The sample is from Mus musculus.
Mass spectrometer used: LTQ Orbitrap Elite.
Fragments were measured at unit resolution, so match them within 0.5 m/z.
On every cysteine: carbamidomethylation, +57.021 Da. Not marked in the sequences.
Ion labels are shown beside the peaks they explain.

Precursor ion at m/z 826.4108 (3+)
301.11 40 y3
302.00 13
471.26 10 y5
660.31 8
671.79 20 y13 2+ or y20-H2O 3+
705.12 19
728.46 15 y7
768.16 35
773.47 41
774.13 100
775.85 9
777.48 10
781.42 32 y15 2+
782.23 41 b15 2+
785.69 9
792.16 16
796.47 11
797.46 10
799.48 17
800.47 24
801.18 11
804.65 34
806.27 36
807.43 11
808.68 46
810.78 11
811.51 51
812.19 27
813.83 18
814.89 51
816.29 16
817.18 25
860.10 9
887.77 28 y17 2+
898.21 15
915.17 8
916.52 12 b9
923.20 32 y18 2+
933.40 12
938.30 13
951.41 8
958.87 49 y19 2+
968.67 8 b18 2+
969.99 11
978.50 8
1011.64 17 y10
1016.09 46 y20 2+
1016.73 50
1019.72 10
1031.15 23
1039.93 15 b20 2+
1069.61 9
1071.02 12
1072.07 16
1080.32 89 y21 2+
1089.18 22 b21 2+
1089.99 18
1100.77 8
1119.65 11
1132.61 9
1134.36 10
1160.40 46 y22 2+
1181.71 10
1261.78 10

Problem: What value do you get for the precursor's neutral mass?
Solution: By the relation M = (m/z − 1.00728) × 3, M is 2476.211 Da.

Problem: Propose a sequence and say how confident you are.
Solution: GTCQDAAIVGYKDSPSVWAAVPGK
Confidence: confident

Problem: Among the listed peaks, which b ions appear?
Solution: b9, b15, b18, b20 and b21.